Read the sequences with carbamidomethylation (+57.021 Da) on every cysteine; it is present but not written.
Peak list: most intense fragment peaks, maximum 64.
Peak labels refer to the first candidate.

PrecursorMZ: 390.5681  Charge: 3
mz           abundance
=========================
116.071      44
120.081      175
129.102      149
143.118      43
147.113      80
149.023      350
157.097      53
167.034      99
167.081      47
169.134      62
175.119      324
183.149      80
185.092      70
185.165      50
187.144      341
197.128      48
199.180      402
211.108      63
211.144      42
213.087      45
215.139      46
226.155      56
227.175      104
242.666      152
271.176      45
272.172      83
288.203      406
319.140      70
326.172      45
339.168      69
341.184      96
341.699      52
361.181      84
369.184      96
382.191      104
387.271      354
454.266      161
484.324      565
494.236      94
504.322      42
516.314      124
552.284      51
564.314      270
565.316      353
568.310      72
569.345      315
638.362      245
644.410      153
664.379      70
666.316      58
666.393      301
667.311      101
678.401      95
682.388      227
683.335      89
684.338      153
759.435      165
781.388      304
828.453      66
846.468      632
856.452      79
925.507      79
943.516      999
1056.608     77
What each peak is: y1 at 175.119, y3 at 387.271, y4 at 516.314, y5 at 644.410, y6 at 759.435, y7 at 846.468, y8 at 943.516, y9 at 1056.608, b2 at 227.175, y7-H2O at 828.453, y8-H2O at 925.507, a2 at 199.180
Putative IDs:
* ILPSDKELVR, probability 0.95
Modified residues: none; Formula: C52H92N14O16; Monoisotopic mass: 1168.6816 Da; Precursor mass error: +0.8 ppm; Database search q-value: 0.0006; From protein: Importin beta-like SAD2 (LOC107825337, A0AC58SJX0); Stretches of unproven order: L8-V9

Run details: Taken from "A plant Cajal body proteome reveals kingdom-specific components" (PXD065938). Material from Nicotiana benthamiana was analysed. Recorded for this sample: material: leaf nuclear fractions and isolated Cajal bodies; extract: fluorescence-activated sorted nuclei and particles, crosslink reversed; method: label-free, Orbitrap Exploris 480, top20 HCD; pooled peak list. The proteins underwent trypsin digestion. Multiply charged fragments may be listed at their singly charged m/z, since the data were charge-deconvoluted.